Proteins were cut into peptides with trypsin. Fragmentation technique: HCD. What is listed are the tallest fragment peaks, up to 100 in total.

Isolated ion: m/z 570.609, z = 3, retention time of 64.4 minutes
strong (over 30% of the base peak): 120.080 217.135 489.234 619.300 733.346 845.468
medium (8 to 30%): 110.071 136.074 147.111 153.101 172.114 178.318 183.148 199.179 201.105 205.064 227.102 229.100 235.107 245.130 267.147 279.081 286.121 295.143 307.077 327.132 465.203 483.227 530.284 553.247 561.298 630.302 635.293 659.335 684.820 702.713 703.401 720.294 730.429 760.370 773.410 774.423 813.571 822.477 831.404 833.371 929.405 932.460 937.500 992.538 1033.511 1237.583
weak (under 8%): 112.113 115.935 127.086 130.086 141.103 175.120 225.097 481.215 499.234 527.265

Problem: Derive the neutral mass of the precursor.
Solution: Subtract 1.00728 from the m/z and multiply the result by 3: 1708.805 Da.

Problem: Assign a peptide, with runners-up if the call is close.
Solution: MIPMGFTTATEFHAR
Conf.: secure, 99%
Could also be: none found

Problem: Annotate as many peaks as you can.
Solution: 110.071 H immonium; 120.080 F immonium; 175.120 y1; 217.135 a2; 245.130 b2; 286.121 int(PMG); 489.234 y13(3+); 530.284 y4; 619.300 y11(2+); 659.335 y5; 684.820 y12(2+); 733.346 y13(2+); 760.370 y6; 831.404 y7; 932.460 y8; 1033.511 y9; 1237.583 y11